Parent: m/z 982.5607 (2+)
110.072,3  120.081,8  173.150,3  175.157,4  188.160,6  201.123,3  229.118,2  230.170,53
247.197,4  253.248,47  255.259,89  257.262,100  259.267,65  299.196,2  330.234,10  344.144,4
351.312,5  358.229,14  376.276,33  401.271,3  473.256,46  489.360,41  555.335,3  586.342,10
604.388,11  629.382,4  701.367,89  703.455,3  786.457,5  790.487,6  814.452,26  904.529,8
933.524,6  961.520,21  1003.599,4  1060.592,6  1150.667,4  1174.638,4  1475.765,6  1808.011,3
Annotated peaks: [(701.367, "b(4)"), (230.170, "intact tag"), (473.256, "b(2)"), (489.360, "y(2)"), (376.276, "y(1)"), (814.452, "b(5)"), (961.520, "b(6)"), (358.229, "b(1)"), (604.388, "y(3)"), (330.234, "a(1)"), (586.342, "b(3)"), (904.529, "y(6)"), (120.081, "immonium F"), (1475.765, "b(11)"), (1060.592, "b(7)"), (933.524, "a(6)"), (790.487, "y(5)"), (786.457, "a(5)"), (1150.667, "y(8)"), (1174.638, "b(8)"), (344.144, "int. DLD"), (1003.599, "y(7)"), (703.455, "y(4)"), (201.123, "int. DL-CO"), (229.118, "int. DL")]
Shortlist: {"[TMT6plex]-QDLDLFVNSVDLK[TMT6plex]": "possible", "[TMT6plex]-QDLDIFVNSVDIK[TMT6plex]": "possible"}
The sequence fits with Ile and with Leu.
Measured neutral mass: 1963.107 Da

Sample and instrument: Sample origin: Lathyrus oleraceus subsp. oleraceus. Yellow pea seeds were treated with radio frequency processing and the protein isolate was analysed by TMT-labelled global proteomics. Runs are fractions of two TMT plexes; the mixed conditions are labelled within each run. Sample details: material: seed protein isolate. The peptides result from digestion with trypsin. Data acquired on Q Exactive.